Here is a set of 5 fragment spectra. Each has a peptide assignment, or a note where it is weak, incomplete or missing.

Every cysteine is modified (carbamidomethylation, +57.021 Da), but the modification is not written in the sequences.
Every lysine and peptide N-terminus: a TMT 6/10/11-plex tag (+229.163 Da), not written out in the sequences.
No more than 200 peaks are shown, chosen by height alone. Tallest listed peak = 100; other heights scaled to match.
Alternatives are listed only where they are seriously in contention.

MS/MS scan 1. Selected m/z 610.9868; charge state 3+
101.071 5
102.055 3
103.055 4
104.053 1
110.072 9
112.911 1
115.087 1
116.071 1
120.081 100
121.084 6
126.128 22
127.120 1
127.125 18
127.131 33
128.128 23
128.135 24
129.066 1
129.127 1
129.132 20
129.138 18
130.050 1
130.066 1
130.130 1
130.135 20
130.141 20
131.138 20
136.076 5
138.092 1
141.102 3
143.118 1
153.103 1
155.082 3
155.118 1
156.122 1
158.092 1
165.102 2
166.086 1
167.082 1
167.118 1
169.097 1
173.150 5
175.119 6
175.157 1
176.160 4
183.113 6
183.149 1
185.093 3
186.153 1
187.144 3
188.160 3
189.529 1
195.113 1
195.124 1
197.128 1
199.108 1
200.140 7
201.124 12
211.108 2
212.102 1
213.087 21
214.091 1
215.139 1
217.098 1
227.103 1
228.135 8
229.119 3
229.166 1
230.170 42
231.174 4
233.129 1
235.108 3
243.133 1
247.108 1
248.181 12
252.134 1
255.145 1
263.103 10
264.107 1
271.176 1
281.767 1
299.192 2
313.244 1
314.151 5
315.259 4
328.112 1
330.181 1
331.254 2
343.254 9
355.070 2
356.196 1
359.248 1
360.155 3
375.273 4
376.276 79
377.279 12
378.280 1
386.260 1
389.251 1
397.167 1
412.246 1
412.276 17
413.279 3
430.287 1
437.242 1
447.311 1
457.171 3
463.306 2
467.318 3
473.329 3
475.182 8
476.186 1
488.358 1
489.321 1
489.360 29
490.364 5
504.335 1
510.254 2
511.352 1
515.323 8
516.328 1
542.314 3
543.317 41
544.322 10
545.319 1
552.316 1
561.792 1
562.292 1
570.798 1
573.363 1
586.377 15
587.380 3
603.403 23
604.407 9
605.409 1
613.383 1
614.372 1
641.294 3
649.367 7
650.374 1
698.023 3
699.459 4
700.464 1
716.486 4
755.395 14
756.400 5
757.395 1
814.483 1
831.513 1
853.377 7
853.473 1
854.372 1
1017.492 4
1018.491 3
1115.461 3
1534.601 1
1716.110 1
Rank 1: IS(ph)MPDFDLNLK (very strong, 99%)
Monoisotopic mass: 1829.9404 Da | Observed mass: 1829.939 Da | Stretches of unproven order: P4-D5
Fragment matches: 120.081 -> imm. F | 376.276 -> y1 | 230.170 -> cleaved tag | 543.317 -> b3-H3PO4 | 127.131 -> reporter ion | 489.360 -> y2 | 128.135 -> reporter ion | 603.403 -> y3 | 128.128 -> reporter ion | 126.128 -> reporter ion | 213.087 -> int. PD | 131.138 -> reporter ion | 129.132 -> reporter ion | 130.141 -> reporter ion | 130.135 -> reporter ion | 129.138 -> reporter ion | 127.125 -> reporter ion | 412.276 -> b2-H3PO4 | 586.377 -> y3-NH3 | 755.395 -> b5-H3PO4 | 201.124 -> int. DL-CO | 377.279 -> y1 iso1 | 544.322 -> b3-H3PO4 iso1 | 263.103 -> int. DF | 343.254 -> b1 | 604.407 -> y3 iso1 | 475.182 -> int. PDFD | 228.135 -> int. LN | 200.140 -> int. LN-CO | 853.377 -> b5 | 121.084 -> imm. F iso1 | 756.400 -> b5-H3PO4 iso1 | 490.364 -> y2 iso1 | 315.259 -> a1 | 1017.492 -> b7-H3PO4 | 716.486 -> y4 | 699.459 -> y4-NH3 | 231.174 -> cleaved tag iso1 | 587.380 -> y3-NH3 iso1 | 413.279 -> b2-H3PO4 iso1 | 1018.491 -> b7-H3PO4 iso1 | 360.155 -> int. PDF | 1115.461 -> b7 | 641.294 -> b3 | 185.093 -> int. PD-CO | 235.108 -> int. DF-CO | 229.119 -> int. DL | 510.254 -> b2 | 359.248 -> y1-NH3 | 214.091 -> int. PD iso1 | 854.372 -> b5 iso1 | 476.186 -> int. PDFD iso1 | 130.130 -> reporter ion | 545.319 -> b3-H3PO4 iso2 | 831.513 -> y5 | 104.053 -> imm. M | 814.483 -> y5-NH3 | 129.127 -> reporter ion | 605.409 -> y3 iso2 | 127.120 -> reporter ion | 700.464 -> y4-NH3 iso1 | 264.107 -> int. DF iso1 | 757.395 -> b5-H3PO4 iso2 | 378.280 -> y1 iso2

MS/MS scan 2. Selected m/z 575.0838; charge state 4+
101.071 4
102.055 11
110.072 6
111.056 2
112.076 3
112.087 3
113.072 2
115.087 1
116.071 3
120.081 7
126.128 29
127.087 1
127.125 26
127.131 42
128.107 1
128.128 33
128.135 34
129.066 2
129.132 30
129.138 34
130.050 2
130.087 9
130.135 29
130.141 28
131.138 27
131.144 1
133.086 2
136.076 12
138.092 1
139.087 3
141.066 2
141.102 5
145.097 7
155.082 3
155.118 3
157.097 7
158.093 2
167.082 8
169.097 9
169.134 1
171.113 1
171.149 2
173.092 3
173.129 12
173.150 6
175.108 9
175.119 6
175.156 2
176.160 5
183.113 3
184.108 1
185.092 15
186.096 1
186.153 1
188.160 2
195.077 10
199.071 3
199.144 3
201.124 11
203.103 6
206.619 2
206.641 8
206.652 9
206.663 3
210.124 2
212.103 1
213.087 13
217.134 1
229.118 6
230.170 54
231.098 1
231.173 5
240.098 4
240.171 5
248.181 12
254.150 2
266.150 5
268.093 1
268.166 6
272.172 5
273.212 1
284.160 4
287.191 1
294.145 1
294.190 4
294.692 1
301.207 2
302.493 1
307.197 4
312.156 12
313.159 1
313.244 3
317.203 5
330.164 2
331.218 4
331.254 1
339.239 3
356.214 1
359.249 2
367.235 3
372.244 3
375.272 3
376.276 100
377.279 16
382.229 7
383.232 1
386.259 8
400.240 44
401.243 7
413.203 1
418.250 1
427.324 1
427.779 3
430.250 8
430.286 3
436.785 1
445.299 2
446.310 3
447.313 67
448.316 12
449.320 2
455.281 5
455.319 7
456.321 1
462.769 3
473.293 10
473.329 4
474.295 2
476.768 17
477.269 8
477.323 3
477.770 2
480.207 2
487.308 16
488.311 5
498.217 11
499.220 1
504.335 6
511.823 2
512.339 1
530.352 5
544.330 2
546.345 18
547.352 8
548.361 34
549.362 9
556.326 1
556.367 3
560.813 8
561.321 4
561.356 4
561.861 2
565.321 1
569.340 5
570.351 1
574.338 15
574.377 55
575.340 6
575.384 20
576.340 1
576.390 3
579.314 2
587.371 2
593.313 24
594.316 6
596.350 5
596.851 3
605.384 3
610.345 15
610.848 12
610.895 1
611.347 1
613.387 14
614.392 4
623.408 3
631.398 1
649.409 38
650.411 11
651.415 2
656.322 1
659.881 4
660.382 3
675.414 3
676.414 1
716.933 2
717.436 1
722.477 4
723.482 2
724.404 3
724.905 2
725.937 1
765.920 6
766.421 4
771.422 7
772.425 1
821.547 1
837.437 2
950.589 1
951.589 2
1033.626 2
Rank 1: unknown
Observed mass: 2296.306 Da

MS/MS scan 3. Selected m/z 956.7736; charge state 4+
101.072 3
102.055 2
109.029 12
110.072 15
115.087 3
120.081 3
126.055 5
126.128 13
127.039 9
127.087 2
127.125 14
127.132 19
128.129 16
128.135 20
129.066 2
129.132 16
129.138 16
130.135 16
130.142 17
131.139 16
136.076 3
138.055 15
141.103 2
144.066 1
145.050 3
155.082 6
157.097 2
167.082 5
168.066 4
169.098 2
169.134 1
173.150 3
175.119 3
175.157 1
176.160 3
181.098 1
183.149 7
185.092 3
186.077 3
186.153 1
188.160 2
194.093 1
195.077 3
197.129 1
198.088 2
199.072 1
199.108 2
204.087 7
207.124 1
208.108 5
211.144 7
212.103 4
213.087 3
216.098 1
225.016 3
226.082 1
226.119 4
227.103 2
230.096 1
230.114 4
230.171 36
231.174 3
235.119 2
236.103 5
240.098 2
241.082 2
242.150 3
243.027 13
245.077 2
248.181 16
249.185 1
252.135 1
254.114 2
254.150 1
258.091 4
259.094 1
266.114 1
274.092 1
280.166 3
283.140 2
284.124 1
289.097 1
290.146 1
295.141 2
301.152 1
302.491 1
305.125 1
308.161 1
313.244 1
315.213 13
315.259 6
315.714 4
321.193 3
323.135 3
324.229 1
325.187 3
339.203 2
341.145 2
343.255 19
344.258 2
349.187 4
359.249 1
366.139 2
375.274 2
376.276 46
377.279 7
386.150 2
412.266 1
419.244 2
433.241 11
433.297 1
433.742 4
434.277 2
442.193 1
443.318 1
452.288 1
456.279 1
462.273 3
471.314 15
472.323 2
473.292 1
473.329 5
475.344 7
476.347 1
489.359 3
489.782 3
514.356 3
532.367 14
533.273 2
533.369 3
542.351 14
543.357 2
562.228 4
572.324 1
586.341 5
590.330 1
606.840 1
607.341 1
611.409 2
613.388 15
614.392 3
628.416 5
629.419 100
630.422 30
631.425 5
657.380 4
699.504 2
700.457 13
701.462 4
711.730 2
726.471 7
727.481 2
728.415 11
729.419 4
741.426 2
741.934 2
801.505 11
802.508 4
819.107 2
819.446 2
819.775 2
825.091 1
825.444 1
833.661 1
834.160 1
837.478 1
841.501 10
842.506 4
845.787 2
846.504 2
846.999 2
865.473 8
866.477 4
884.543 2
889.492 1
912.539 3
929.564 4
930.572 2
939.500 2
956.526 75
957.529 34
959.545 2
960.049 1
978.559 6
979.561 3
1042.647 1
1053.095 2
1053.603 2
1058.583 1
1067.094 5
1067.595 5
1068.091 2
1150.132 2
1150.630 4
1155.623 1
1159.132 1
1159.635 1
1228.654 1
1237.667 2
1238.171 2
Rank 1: not identified
Observed mass: 3823.065 Da

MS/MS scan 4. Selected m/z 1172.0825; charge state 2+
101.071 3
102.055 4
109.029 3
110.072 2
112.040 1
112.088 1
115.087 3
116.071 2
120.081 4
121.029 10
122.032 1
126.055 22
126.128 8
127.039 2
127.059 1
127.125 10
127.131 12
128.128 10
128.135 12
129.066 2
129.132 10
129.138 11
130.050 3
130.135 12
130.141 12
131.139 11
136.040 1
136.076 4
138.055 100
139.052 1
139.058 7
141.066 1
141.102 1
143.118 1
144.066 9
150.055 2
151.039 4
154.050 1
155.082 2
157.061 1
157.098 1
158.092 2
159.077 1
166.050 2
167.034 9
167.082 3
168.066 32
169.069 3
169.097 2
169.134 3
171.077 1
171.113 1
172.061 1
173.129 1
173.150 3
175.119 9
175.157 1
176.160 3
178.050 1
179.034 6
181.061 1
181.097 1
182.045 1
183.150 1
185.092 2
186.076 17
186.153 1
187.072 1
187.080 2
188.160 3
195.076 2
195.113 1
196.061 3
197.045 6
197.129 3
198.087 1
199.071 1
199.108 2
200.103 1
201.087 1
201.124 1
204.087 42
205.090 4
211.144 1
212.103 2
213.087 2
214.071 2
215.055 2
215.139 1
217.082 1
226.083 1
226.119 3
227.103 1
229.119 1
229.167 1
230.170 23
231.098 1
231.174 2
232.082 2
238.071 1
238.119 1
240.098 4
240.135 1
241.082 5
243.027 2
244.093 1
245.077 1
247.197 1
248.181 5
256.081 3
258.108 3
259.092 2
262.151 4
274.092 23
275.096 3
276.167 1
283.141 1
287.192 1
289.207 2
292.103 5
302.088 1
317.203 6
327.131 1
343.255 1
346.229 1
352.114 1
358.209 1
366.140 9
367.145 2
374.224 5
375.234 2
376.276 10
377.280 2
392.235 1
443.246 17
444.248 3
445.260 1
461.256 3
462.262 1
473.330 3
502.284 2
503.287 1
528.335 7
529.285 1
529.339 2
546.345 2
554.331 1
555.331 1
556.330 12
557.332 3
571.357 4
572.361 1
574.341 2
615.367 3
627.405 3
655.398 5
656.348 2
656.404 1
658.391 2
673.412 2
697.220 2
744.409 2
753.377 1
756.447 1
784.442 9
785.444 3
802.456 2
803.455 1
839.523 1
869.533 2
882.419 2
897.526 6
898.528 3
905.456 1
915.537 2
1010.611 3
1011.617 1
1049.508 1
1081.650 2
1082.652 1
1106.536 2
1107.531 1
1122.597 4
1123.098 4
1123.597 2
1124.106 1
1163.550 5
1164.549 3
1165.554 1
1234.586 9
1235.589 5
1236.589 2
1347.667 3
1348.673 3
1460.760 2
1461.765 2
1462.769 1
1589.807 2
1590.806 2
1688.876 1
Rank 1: SGS(ph)IVELIAGGGSSCSPVLSR with an M+1 precursor (very strong, 99%)
Monoisotopic mass: 2341.1552 Da | Observed mass: 2342.150 Da (M+1 peak) | Stretches of unproven order: S3-I4, G12-S13, S14-C15, P17-V18
Fragment matches: 230.170 -> cleaved tag | 443.246 -> b3-H3PO4 | 127.131 -> reporter ion | 128.135 -> reporter ion | 130.141 -> reporter ion | 556.330 -> b4-H3PO4 | 130.135 -> reporter ion | 129.138 -> reporter ion | 131.139 -> reporter ion | 129.132 -> reporter ion | 127.125 -> reporter ion | 128.128 -> reporter ion | 175.119 -> y1 | 784.442 -> b6-H3PO4 | 1234.586 -> y13 | 126.128 -> reporter ion | 317.203 -> b1 | 897.526 -> b7-H3PO4 | 374.224 -> b2 | 1163.550 -> y12 | 655.398 -> b5-H3PO4 | 1235.589 -> y13 iso1 | 102.055 -> imm. E | 571.357 -> y5 | 1123.098 -> precursor-H3PO4++ iso1 | 1122.597 -> precursor-H3PO4++ | 262.151 -> y2 | 898.528 -> b7-H3PO4 iso1 | 785.444 -> b6-H3PO4 iso1 | 1347.667 -> y14 | 1164.549 -> y12 iso1 | 1010.611 -> b8-H3PO4 | 444.248 -> b3-H3PO4 iso1 | 557.332 -> b4-H3PO4 iso1 | 1348.673 -> y14 iso1 | 289.207 -> a1 | 375.234 -> y3 | 1123.597 -> precursor-H3PO4++ iso2 | 882.419 -> b6 | 1460.760 -> y15 | 158.092 -> y1-NH3 | 1236.589 -> y13 iso2 | 231.174 -> cleaved tag iso1 | 1590.806 -> y16 iso1 | 658.391 -> y6 | 1461.765 -> y15 iso1 | 1589.807 -> y16 | 1106.536 -> y11 | 1081.650 -> b9-H3PO4 | 656.404 -> b5-H3PO4 iso1 | 346.229 -> a2 | 554.331 -> y5-NH3 | 112.088 -> imm. R-NH3 | 572.361 -> y5 iso1 | 1124.106 -> precursor-H3PO4++ iso3 | 1011.617 -> b8-H3PO4 iso1 | 1082.652 -> b9-H3PO4 iso1 | 1165.554 -> y12 iso2 | 1688.876 -> y17 | 753.377 -> b5 | 1462.769 -> y15 iso2 | 1049.508 -> y10 | 358.209 -> y3-NH3 | 555.331 -> y5-NH3 iso1 | 1107.531 -> y11 iso1 | 905.456 -> y8

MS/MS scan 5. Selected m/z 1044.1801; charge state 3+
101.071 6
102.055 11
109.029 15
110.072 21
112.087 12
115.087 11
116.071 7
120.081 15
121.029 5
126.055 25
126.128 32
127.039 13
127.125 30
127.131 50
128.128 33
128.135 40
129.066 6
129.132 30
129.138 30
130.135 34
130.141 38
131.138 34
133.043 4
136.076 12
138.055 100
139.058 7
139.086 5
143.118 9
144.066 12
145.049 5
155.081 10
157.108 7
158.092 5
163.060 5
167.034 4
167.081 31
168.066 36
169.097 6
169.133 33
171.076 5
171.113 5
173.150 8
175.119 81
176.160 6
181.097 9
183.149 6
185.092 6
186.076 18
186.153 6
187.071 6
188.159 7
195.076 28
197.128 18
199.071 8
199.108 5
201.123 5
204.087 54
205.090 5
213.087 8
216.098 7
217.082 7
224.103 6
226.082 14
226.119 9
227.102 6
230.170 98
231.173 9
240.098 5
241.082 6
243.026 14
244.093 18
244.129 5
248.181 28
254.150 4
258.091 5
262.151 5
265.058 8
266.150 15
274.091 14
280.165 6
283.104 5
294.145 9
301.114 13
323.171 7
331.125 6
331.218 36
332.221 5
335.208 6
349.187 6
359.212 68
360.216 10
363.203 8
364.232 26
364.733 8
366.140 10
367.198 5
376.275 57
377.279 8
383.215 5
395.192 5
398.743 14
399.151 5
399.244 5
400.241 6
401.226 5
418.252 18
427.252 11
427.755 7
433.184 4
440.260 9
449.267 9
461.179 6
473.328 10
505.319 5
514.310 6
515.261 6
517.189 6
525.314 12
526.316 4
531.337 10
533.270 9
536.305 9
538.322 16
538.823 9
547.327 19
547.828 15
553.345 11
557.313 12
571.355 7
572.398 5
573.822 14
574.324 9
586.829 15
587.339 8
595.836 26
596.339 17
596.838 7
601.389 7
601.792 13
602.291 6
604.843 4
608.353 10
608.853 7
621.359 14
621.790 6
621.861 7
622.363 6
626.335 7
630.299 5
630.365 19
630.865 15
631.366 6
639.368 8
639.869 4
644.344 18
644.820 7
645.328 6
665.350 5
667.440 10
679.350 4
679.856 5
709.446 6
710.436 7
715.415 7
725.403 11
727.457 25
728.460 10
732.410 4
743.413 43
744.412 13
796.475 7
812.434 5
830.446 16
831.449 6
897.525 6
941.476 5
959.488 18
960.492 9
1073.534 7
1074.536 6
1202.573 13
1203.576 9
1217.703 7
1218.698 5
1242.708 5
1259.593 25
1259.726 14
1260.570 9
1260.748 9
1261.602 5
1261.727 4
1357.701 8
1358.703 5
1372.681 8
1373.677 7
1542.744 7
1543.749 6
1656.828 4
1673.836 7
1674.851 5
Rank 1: unidentified
Observed mass: 3129.518 Da

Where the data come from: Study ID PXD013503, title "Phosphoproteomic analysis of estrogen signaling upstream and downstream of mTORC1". The sample was taken from Homo sapiens. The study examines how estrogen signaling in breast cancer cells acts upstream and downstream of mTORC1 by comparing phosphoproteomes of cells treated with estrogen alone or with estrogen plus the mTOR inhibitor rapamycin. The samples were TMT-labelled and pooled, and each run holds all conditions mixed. Measurements were performed with Q Exactive as the instrument.